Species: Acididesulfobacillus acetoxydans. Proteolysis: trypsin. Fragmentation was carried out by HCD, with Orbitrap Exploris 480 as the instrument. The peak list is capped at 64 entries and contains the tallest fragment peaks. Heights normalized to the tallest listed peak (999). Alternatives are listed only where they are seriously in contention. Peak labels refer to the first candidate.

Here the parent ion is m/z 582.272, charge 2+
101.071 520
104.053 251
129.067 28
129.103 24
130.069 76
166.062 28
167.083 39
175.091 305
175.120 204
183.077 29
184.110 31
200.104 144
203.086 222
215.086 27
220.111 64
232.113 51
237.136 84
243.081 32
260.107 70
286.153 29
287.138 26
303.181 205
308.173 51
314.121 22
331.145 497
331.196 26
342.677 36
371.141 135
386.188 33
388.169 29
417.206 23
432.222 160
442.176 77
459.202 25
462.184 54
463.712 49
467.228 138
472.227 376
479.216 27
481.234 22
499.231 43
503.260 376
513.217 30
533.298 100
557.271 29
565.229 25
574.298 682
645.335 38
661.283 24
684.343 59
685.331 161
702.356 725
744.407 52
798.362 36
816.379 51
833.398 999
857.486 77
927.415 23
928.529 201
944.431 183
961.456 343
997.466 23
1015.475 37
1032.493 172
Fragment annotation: Q immonium = 101.071 | M immonium = 104.053 | a2 = 175.091 | y1 = 175.120 | internal AQ = 200.104 | b2 = 203.086 | internal QM-CO = 232.113 | internal QM = 260.107 | y2-NH3 = 286.153 | y2 = 303.181 | b3-NH3 = 314.121 | b3 = 331.145 | y6-H2O^2 = 342.677 | internal QMQ = 388.169 | y7^2 = 417.206 | y3 = 432.222 | internal AQMQ = 459.202 | b4 = 462.184 | y8-H2O^2 = 472.227 | y8^2 = 481.234 | y4 = 503.260 | y5-NH3 = 557.271 | y5 = 574.298 | b6 = 661.283 | y6-H2O = 684.343 | y6-NH3 = 685.331 | y6 = 702.356 | y7-NH3 = 816.379 | y7 = 833.398 | y8-NH3 = 944.431 | y8 = 961.456 | y9-NH3 = 1015.475 | y9 = 1032.493
Possible identities: {"MAQMQAAEQR": "firm"}
Formula: C45H78N16O16S2
Theoretical neutral mass: 1162.5223 Da
Share of listed intensity explained: 81%
Bond coverage: 9 of 9
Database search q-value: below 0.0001
Protein match: Ketoisovalerate oxidoreductase subunit VorB (DEACI_0621, A0A8S0Y1U5)
Residues: 228-237
Observed mass: 1162.529 Da
Order taken from the database: none
Further peaks fit a co-eluting peptide: VHALVNGTPTR, 2+, precursor 582.83. Ions: b2 = 237.136 | b3 = 308.173 | y6 = 645.335 | y7 = 744.407 | y8 = 857.486 | y9 = 928.529